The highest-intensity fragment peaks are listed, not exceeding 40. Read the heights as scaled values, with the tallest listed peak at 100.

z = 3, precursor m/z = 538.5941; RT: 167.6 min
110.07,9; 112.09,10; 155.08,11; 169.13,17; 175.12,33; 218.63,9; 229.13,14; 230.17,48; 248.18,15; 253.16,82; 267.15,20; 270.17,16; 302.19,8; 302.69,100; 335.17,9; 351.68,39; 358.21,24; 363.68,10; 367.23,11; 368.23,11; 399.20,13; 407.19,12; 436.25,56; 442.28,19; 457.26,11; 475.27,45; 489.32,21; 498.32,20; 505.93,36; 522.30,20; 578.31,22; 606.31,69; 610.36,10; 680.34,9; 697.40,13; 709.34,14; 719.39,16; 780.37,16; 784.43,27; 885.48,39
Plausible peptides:
1. [TMT6plex]-GTSMIAGPDS[Phospho]RGR (confidence 0.99)
Calculated monoisotopic mass: 1612.7595 Da | Share of listed intensity explained: 34% | Bond coverage: 4 of 12 | Taxon: Chlamydomonas reinhardtii | Measured neutral mass: 1612.760 Da | Order not shown by the fragments: G1-S3, A6-G12
Labelled peaks: 606.31 b(4) | 230.17 tag ion | 475.27 b(3) | 505.93 precursor-H3PO4+++ | 175.12 y(1) | 578.31 a(4) | 719.39 b(5) | 229.13 y(4)-H3PO4++ | 399.20 y(8)-H3PO4++ | 457.26 b(3)-H2O | 363.68 y(7)-H3PO4++ | 112.09 R-NH3 immonium | 335.17 y(6)-H3PO4++

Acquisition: Taxonomy: Chlamydomonas reinhardtii. The sample: method: TMT 6-plex, Q Exactive Plus. Protease used: trypsin. Ions fragmented via HCD.